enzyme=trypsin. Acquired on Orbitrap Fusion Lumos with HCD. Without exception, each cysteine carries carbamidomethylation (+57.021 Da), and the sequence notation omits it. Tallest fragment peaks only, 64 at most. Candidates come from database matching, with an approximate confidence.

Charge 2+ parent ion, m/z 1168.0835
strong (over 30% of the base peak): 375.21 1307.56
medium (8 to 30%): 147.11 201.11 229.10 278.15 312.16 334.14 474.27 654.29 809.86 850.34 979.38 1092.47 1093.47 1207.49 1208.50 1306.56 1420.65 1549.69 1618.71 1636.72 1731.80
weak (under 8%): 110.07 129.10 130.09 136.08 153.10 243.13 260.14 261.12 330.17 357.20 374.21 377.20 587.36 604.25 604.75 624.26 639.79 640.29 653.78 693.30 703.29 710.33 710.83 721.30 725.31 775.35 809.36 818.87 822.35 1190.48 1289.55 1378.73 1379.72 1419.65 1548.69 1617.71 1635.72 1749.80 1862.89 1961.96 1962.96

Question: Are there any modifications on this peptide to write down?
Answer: No reportable modification.

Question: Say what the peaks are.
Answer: 147.11 y1+ +K, 278.15 y2+ +M, 375.21 y3+ +P, 474.27 y4+ +V, 587.36 y5+ +L, 721.30 b6+, 850.34 b7+ +E, 979.38 b8+ +E, 1092.47 b9+ +L, 1207.49 b10+ +D, 604.25 b10++, 1306.56 b11+ +V, 653.78 b11++, 1419.65 b12+ +L, 710.33 b12++, 1548.69 b13+ +E, 1635.72 b14+ +S, 129.10 y1-H2O+, 130.09 y1-NH3+, 260.14 y2-H2O+, 261.12 y2-NH3+, 357.20 y3-H2O+, 334.14 b3-H2O+, 703.29 b6-H2O+, 1617.71 b14-H2O+, 809.36 b14-H2O++, 693.30 a6+, 822.35 a7+, 201.11 internal-PM-CO, 229.10 internal-PM, 243.13 internal-EL, 312.16 internal-LES-H2O, 330.17 internal-LES, 110.07 imm. H, 136.08 imm. Y, 710.83 b12++ isotope, 1093.47 b9+ isotope, 1208.50 b10+ isotope, 1549.69 b13+ isotope

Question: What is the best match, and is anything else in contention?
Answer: YSTMTHEELDVLESILVPMK
P(correct): 99%

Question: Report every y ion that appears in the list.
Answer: y1, y2, y3, y4 and y5.